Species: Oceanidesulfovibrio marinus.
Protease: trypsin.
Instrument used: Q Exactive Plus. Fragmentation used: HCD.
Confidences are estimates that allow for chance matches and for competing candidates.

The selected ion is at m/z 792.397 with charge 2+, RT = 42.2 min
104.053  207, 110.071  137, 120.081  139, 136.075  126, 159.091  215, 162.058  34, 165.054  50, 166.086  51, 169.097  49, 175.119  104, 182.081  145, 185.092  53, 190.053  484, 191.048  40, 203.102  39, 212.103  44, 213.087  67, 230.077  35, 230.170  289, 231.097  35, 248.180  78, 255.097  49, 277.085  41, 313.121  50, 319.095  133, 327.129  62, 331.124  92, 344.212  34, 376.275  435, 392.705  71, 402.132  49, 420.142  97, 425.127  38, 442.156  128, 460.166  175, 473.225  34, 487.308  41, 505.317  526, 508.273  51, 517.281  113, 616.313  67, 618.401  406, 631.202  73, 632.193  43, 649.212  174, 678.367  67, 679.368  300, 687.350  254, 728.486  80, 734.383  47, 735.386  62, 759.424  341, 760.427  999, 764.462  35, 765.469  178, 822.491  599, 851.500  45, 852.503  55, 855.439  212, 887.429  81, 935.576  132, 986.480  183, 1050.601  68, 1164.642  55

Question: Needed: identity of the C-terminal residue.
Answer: It is lysine (K).

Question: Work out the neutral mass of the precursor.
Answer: 1582.779 Da, the result of (m/z minus 1.00728) times 2.

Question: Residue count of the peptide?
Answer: The peptide has 11 residues.

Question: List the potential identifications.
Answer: (+42.01)-M(+15.99)ETNDLGFIEK(+229.16) (99%)

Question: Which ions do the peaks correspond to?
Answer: imm(M) = 104.053 | imm(F) = 120.081 | a(1) = 162.058 | b(1) = 190.053 | ET-CO internal = 203.102 | ET-H2O internal = 213.087 | ND internal = 230.077 | intact tag = 230.170 | ET internal = 231.097 | b(2)-CH4SO = 255.097 | b(2) = 319.095 | TND internal = 331.124 | y(1) = 376.275 | b(3)-H2O = 402.132 | b(3) = 420.142 | ETND internal = 460.166 | y(2)-H2O = 487.308 | y(2) = 505.317 | y(3) = 618.401 | b(5)-H2O = 631.202 | b(5) = 649.212 | y(4) = 765.469 | y(5) = 822.491 | y(6) = 935.576 | y(7) = 1050.601 | y(8) = 1164.642

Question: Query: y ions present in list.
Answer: y1, y2, y3, y4, y5, y6, y7 and y8.

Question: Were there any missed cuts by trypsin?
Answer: No missed cleavages.

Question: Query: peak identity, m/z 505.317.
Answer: mz=505.317; ion=y(2); description=the last 2 residues (EK), charge 1+